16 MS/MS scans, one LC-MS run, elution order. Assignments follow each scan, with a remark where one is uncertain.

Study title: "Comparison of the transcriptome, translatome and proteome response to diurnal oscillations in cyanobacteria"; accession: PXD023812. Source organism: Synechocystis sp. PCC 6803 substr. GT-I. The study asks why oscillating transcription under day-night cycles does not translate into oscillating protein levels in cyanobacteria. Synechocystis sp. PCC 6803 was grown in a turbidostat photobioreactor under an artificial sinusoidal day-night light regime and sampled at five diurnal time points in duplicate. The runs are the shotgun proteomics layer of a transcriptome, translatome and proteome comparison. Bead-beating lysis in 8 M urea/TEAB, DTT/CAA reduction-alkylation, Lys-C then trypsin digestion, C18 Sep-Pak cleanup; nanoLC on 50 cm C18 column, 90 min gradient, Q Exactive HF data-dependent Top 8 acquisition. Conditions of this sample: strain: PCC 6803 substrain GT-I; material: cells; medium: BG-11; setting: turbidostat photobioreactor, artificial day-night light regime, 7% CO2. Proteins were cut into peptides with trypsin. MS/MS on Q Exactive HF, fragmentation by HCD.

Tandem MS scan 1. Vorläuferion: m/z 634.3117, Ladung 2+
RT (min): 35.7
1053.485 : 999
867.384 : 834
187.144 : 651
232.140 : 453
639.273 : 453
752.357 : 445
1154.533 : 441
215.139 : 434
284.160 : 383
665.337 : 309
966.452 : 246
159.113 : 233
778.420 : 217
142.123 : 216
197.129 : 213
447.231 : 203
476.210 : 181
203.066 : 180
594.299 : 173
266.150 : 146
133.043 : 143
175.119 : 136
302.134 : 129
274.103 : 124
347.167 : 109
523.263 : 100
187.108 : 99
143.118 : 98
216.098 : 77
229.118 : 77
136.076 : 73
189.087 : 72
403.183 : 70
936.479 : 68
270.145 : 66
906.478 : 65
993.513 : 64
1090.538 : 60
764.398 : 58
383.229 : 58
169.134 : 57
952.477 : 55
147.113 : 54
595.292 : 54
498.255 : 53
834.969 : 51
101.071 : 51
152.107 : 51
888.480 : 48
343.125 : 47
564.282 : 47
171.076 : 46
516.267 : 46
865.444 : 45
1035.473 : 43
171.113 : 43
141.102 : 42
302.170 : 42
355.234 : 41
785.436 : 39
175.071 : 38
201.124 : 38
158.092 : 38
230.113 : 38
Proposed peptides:
1. SDASQLAASFNR picked at isotope +1 (confidence 90%)
Molecular formula: C52H83N17O20 | Measured neutral mass: 1266.609 Da (M+1 peak)
Fragment annotation: 665.337 y(6), 778.420 y(7), 203.066 b(2), 594.299 y(5), 175.119 y(1), 274.103 b(3), 523.263 y(4), 906.478 y(8), 993.513 y(9), 101.071 Imm-Q, 343.125 b(4)-H2O, 175.071 a(2), 158.092 y(1)-NH3

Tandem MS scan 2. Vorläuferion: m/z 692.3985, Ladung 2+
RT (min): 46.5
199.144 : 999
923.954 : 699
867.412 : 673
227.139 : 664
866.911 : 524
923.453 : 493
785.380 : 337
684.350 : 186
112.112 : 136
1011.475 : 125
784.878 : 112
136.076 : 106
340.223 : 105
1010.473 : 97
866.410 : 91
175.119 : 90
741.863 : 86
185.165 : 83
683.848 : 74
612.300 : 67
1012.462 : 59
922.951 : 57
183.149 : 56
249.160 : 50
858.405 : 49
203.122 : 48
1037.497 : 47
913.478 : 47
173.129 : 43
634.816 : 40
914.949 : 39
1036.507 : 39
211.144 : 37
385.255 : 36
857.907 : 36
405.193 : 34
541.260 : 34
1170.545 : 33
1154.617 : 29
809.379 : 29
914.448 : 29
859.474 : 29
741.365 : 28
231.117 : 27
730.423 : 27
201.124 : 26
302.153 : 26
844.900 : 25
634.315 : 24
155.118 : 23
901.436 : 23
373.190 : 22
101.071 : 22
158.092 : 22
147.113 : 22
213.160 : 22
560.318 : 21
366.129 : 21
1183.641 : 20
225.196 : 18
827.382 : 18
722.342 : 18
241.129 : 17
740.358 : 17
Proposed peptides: none found
Measured neutral mass: 1382.782 Da

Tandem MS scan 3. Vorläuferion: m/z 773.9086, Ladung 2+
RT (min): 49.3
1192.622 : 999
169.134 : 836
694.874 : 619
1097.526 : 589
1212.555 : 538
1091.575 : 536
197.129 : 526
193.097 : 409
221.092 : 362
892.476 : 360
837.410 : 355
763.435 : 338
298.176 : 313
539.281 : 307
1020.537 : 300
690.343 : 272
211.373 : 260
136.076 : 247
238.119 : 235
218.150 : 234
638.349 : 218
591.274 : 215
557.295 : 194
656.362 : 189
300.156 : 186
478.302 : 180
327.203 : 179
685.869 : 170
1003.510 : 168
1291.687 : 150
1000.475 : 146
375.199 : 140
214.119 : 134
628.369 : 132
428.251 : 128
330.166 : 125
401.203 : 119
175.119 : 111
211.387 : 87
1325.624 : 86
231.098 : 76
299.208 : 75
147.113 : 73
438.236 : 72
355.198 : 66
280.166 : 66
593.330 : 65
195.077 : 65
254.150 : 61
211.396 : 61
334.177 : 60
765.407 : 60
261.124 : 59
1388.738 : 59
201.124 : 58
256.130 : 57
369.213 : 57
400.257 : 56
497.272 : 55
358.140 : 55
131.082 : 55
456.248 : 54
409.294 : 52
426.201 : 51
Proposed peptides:
1. GTPVTAQEGLDFLAK (confidence 99%)
Molecular formula: C69H111N17O23 | Error: -0.8 ppm | Measured neutral mass: 1545.803 Da
Fragment annotation: 1192.622 y(11), 694.874 y(13)++, 1091.575 y(10), 892.476 y(8), 763.435 y(7), 298.176 int TPV, 1020.537 y(9), 238.119 b(3)-H2O, 218.150 y(2), 300.156 int EGL, 478.302 y(4), 327.203 a(4), 685.869 y(13)-H2O++, 1003.510 y(9)-NH3, 1291.687 y(12), 428.251 a(5), 147.113 y(1), 438.236 b(5)-H2O, 355.198 b(4), 280.166 int TPV-H2O, 593.330 y(5), 1388.738 y(13), 201.124 y(2)-NH3, 256.130 b(3), 369.213 int PVTA, 497.272 int PVTAQ, 131.082 a(2), 456.248 b(5)

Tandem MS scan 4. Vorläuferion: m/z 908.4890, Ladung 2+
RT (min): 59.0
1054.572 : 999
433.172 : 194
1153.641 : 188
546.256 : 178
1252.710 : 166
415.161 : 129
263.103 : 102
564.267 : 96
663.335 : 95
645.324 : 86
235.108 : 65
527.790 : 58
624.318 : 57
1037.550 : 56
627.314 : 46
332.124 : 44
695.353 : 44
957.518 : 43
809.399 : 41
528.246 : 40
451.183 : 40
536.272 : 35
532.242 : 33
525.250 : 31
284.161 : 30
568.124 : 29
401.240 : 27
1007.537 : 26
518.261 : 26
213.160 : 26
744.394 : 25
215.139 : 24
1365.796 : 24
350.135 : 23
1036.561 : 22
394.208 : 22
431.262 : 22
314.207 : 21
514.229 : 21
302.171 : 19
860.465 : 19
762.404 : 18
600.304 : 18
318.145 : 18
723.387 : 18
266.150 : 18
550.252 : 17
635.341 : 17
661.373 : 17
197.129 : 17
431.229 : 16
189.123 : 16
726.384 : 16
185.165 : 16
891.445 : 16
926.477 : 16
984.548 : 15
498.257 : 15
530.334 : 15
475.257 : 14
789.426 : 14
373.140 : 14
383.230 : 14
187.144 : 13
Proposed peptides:
1. DFSTIVVPPAQMVANVK (confidence 99%)
Molecular formula: C82H134N20O24S | Error: +1.9 ppm | Measured neutral mass: 1814.963 Da
Fragment annotation: 1054.572 y(10), 433.172 b(4)-H2O, 1153.641 y(11), 546.256 b(5)-H2O, 1252.710 y(12), 263.103 b(2), 564.267 b(5), 663.335 b(6), 645.324 b(6)-H2O, 235.108 a(2), 527.790 y(10)++, 624.318 int PPAQMV, 1037.550 y(10)-NH3, 332.124 b(3)-H2O, 957.518 y(9), 451.183 b(4), 536.272 a(5), 525.250 int PPAQM, 284.161 int STI-H2O, 401.240 int STIV, 213.160 int IV, 744.394 b(7)-H2O, 215.139 int TI, 1365.796 y(13), 350.135 b(3), 394.208 int PPAQ, 431.262 y(4), 314.207 int TIV, 302.171 int STI, 860.465 y(8), 762.404 b(7), 266.150 int PPA, 635.341 a(6), 661.373 y(6), 197.129 int VP, 185.165 int IV-CO, 530.334 y(5), 789.426 y(7), 187.144 int TI-CO

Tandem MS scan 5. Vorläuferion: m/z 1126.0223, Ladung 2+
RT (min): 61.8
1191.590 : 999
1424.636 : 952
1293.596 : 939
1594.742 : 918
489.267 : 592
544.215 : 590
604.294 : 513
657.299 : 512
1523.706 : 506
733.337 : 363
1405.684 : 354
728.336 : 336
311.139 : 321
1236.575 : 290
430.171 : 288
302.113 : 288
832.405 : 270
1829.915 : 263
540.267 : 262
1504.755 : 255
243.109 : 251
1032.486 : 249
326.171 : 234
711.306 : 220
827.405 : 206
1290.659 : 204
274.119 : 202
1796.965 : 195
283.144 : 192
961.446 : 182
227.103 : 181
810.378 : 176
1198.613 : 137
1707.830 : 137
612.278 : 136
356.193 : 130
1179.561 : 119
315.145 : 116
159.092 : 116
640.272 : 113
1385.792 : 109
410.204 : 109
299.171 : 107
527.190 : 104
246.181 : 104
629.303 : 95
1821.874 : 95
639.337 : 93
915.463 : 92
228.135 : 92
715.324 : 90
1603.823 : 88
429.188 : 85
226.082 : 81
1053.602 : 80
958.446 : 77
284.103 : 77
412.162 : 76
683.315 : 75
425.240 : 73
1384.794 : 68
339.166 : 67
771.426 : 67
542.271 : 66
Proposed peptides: unknown
Measured neutral mass: 2250.030 Da

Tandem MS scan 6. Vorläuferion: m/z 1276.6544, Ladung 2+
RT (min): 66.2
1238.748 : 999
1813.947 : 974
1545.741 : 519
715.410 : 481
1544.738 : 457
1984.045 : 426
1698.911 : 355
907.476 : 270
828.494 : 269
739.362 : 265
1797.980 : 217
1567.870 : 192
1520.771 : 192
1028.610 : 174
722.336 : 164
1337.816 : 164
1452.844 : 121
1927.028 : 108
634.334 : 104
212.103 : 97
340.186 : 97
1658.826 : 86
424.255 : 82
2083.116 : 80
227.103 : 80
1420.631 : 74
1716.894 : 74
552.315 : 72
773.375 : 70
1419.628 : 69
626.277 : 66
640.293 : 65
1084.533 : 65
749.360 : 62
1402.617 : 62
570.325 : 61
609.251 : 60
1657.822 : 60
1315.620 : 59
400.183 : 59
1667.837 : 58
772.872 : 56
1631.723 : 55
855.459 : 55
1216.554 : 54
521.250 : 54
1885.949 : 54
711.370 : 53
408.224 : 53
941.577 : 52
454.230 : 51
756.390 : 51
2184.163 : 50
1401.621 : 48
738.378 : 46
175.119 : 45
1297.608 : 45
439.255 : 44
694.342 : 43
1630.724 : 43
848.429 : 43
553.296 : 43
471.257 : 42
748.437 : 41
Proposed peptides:
1. VGENPELPPVPVVMTDLSSAEMIK (confidence 60%)
2. anything else (confidence 40%)
Measured neutral mass: 2551.294 Da
Fragment annotation: 1813.947 y(17), 907.476 y(17)++, 739.362 b(7), 1520.771 y(14), 722.336 b(7)-NH3, 1927.028 y(18), 1658.826 b(16)-NH3 13C, 1716.894 y(16), 626.277 b(6), 609.251 b(6)-NH3, 1657.822 b(16)-NH3, 400.183 b(4), 711.370 a(7), 454.230 int NPEL
Another precursor seems to contribute: LPEANSAEFETETPNPVINLLPEQQDVVDLGGTMR (3+, m/z 1275.30): 175.119 y(1), 340.186 b(3), 521.250 y(5), 634.334 y(6), 749.360 y(7), 848.429 y(8), 1419.628 b(13), 1544.738 y(14), 1630.724 b(15)

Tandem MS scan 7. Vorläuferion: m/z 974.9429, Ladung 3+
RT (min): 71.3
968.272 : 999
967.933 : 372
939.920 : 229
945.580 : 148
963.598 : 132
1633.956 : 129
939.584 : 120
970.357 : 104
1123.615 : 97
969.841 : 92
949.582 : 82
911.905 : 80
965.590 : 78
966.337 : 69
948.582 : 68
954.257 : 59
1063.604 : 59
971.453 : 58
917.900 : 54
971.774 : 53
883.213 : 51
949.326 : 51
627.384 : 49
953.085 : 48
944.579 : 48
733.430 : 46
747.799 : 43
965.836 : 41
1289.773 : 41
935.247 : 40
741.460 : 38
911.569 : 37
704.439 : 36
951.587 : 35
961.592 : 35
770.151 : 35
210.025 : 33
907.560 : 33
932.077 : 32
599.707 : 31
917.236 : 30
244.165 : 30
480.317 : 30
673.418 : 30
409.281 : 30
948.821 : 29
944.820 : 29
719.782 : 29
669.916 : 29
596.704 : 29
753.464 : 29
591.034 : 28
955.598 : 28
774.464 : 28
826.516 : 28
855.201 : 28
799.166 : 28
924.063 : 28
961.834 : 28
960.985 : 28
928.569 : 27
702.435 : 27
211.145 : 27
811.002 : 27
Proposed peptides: unidentified
Measured neutral mass: 2921.807 Da

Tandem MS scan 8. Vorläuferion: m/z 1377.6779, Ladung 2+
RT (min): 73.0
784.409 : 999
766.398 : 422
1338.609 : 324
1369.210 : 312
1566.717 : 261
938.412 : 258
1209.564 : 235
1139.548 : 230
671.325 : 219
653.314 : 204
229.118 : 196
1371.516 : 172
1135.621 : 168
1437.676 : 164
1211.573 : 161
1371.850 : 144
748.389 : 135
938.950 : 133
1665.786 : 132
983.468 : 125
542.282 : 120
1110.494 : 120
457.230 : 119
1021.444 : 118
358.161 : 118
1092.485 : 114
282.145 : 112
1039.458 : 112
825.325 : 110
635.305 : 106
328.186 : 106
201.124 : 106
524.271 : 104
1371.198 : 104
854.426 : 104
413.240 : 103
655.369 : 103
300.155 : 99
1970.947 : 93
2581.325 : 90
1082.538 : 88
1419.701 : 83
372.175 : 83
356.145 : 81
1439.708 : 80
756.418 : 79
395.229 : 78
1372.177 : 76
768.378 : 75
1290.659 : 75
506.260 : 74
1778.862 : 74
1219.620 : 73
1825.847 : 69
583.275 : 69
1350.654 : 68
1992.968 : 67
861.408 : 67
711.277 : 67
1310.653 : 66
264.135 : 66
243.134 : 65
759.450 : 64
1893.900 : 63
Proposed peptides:
1. EIEPTTLPEEPEENITAVEVEVLSS (confidence 90%)
Molecular formula: C119H192N26O48 | Error: +1.1 ppm | Measured neutral mass: 2753.341 Da
Fragment annotation: 784.409 b(7), 766.398 b(7)-H2O, 1139.548 b(10), 671.325 b(6), 653.314 b(6)-H2O, 457.230 int VEVE, 358.161 int EVE, 282.145 int PTT-H2O, 328.186 int VEV, 413.240 int PTTL, 300.155 int PTT, 1970.947 y(18), 372.175 b(3), 356.145 int PEE, 756.418 a(7), 583.275 int PEENI, 1992.968 b(18), 243.134 b(2), 1893.900 b(17)

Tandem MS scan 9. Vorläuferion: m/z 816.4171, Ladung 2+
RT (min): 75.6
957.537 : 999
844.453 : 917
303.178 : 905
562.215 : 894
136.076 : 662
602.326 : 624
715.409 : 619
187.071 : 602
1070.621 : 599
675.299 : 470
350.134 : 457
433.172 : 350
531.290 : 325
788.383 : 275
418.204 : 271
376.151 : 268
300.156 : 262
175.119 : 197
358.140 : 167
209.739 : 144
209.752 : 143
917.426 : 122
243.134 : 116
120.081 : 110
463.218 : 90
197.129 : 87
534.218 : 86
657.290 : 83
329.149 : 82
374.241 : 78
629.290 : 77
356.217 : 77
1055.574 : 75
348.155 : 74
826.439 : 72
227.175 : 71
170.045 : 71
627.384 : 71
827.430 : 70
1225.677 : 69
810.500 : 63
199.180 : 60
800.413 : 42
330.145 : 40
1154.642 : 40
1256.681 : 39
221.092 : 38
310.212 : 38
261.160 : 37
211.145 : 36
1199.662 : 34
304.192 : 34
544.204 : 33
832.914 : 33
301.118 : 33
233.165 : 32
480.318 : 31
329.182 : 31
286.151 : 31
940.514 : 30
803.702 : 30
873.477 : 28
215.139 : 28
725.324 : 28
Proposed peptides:
1. [-17.0265]-QTYGELLELALDQR (confidence 99%)
Molecular formula: C72H114N18O25 | Error: -0.4 ppm | Measured neutral mass: 1630.820 Da
Fragment annotation: 957.537 y(8), 844.453 y(7), 303.178 y(2), 562.215 b(5), 136.076 Imm-Y, 602.326 y(5), 715.409 y(6), 187.071 int GE, 1070.621 y(9), 675.299 b(6), 350.134 int YGE, 433.172 b(4), 531.290 y(4), 788.383 b(7), 418.204 y(3), 376.151 b(3), 300.156 int GEL, 175.119 y(1), 358.140 b(3)-H2O, 917.426 b(8), 243.134 int EL, 463.218 int YGEL, 534.218 a(5), 657.290 b(6)-H2O, 356.217 int ELL, 348.155 a(3), 826.439 y(7)-H2O, 227.175 int LL, 827.430 y(7)-NH3, 199.180 int LL-CO, 1256.681 y(11), 221.092 int YG, 1199.662 y(10), 544.204 b(5)-H2O, 286.151 y(2)-NH3, 940.514 y(8)-NH3, 215.139 int EL-CO

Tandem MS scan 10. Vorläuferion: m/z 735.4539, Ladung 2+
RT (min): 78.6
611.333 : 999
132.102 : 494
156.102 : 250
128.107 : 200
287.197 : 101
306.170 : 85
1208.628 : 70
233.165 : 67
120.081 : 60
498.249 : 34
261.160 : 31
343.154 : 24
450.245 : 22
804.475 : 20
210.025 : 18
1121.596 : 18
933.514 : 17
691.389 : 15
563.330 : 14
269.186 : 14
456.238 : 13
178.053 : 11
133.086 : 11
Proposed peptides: none found
Measured neutral mass: 1468.893 Da
A peptide near this m/z would explain some peaks: FLSSTELQIAFGR (2+, m/z 734.89): 261.160 b(2), 450.245 y(4), 563.330 y(5), 691.389 y(6), 804.475 y(7), 933.514 y(8), 1121.596 y(10), 1208.628 y(11)

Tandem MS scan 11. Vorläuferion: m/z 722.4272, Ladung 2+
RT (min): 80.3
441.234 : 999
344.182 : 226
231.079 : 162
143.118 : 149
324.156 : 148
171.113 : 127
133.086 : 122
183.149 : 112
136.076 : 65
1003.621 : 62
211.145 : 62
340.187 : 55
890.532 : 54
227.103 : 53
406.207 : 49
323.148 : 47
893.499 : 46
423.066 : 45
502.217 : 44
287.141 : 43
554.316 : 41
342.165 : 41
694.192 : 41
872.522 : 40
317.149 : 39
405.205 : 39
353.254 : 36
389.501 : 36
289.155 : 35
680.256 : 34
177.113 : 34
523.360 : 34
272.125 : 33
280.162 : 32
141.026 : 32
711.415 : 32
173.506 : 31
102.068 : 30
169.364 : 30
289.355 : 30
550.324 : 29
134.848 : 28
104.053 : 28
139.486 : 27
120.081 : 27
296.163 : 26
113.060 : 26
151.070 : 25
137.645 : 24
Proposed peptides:
1. GLLGPLPLELPPEV (confidence 90%)
Molecular formula: C69H114N14O19 | Error: +1.0 ppm | Measured neutral mass: 1442.840 Da
Fragment annotation: 441.234 y(4), 344.182 y(3), 143.118 a(2), 324.156 int PPE, 171.113 b(2), 183.149 int PL-CO, 1003.621 b(10), 211.145 int PL, 340.187 int PLE, 890.532 b(9), 227.103 int PE, 893.499 y(8), 554.316 y(5), 872.522 b(9)-H2O, 550.324 int PLPLE

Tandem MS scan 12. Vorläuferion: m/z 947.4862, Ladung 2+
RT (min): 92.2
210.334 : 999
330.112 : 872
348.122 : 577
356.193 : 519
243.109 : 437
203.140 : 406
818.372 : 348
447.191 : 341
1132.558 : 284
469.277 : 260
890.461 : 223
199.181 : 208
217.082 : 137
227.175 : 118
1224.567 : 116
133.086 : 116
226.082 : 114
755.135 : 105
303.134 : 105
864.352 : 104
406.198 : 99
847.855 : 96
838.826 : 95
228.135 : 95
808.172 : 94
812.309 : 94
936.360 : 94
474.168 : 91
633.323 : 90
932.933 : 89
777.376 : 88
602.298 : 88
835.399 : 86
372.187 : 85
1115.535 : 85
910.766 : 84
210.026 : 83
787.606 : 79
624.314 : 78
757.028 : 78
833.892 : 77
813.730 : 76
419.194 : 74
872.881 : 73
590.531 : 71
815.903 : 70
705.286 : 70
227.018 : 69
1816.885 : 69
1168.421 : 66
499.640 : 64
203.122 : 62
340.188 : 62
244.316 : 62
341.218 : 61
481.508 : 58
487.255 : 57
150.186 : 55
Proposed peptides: none found
Measured neutral mass: 1892.958 Da

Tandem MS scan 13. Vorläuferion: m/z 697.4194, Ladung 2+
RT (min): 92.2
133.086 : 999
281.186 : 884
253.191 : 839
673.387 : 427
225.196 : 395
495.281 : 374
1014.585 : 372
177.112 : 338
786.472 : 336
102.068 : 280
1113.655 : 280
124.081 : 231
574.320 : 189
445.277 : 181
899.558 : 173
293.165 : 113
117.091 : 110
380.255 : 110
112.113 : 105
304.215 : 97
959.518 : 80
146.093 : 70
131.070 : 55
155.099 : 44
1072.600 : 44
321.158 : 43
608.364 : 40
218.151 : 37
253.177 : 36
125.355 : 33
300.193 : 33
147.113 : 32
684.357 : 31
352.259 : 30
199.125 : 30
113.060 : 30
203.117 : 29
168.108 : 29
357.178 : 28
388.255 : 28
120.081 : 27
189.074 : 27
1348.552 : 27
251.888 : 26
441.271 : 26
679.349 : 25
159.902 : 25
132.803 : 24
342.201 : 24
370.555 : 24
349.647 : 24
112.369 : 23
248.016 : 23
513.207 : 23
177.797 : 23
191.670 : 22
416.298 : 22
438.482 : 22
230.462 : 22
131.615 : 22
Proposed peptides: unassigned
Measured neutral mass: 1392.824 Da

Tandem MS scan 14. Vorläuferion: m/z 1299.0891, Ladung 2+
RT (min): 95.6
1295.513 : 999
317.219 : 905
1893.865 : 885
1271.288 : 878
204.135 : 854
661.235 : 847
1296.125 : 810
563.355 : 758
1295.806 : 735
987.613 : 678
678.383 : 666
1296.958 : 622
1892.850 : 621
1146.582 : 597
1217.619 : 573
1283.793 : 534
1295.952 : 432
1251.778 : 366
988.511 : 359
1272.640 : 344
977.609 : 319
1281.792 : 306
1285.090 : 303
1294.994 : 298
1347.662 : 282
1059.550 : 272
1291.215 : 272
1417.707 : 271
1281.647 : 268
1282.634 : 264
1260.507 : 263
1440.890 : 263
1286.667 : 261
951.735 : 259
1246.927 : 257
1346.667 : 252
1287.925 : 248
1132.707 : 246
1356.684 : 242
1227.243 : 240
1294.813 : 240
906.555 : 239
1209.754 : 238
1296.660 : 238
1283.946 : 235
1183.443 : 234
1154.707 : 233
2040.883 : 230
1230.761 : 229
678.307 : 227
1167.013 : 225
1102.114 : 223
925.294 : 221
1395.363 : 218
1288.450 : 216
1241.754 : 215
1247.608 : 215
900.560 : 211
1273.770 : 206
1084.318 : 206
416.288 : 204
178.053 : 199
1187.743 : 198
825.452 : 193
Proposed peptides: none found
Measured neutral mass: 2596.164 Da

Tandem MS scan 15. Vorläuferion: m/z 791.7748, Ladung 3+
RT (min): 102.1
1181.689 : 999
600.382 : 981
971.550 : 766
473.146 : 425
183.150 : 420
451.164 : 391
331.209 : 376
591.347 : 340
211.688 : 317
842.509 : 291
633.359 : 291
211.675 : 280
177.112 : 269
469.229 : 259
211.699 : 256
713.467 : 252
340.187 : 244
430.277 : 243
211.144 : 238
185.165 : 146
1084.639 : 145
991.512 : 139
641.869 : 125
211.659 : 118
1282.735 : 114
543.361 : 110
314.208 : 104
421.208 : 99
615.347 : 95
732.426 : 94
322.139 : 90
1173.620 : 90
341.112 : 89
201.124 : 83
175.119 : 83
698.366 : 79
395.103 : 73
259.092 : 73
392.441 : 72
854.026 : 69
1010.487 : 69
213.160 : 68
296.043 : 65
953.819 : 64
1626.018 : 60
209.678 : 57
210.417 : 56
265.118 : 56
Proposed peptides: none found
Measured neutral mass: 2372.303 Da
A peptide near this m/z would explain some peaks: LVTYGVVSGDVTPIEEIGLVGVR (3+, m/z 791.44): 175.119 y(1), 213.160 b(2), 314.208 b(3), 331.209 y(3), 430.277 y(4), 543.361 y(5), 600.382 y(6), 633.359 b(6), 713.467 y(7), 732.426 b(7), 842.509 y(8), 971.550 y(9), 991.512 b(10), 1084.639 y(10), 1181.689 y(11), 1282.735 y(12)

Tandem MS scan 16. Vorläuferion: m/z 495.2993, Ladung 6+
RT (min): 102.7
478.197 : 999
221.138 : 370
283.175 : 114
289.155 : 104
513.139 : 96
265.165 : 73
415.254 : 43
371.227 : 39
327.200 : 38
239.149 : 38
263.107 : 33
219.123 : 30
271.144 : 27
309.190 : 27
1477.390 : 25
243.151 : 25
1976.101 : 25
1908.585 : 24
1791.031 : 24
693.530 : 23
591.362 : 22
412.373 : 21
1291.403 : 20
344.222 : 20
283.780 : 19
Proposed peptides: unidentified
Measured neutral mass: 2965.752 Da